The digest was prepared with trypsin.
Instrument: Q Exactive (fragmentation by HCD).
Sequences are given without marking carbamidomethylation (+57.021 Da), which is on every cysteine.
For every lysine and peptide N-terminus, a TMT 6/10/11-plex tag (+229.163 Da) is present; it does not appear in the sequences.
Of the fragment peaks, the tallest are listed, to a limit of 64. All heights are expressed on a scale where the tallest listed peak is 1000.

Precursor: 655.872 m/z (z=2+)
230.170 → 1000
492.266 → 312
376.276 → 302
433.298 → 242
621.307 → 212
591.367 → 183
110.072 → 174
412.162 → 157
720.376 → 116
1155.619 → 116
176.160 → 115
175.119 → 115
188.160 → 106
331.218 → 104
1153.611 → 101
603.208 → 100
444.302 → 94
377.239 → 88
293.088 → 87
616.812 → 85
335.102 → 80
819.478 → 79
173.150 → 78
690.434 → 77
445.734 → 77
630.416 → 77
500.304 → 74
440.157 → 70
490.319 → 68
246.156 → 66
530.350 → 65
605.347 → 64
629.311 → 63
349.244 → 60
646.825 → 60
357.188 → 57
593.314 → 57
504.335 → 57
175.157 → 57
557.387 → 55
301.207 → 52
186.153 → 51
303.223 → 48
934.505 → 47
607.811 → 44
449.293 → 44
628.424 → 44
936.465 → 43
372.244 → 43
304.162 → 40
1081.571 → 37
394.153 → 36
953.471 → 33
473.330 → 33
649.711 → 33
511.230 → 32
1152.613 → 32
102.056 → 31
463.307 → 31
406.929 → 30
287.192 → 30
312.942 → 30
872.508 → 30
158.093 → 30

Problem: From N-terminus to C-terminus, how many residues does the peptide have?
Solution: Residue count: 7.

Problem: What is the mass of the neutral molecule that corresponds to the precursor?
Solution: Take the m/z, subtract 1.00728, multiply what remains by 2, and you get 1309.729 Da.

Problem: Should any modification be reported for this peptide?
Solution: Yes, this peptide has deamidation on N2.

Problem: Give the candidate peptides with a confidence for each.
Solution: FN(deam)EVSQK
Confidence: 99%
Not ruled out: none

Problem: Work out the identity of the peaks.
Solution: tag ion at 230.170, b2 at 492.266, y1 at 376.276, b3 at 621.307, y3 at 591.367, b4 at 720.376, b1 at 377.239, y5 at 819.478, y4 at 690.434, a1 at 349.244, a3 at 593.314, y2 at 504.335, y6 at 934.505, imm. E at 102.056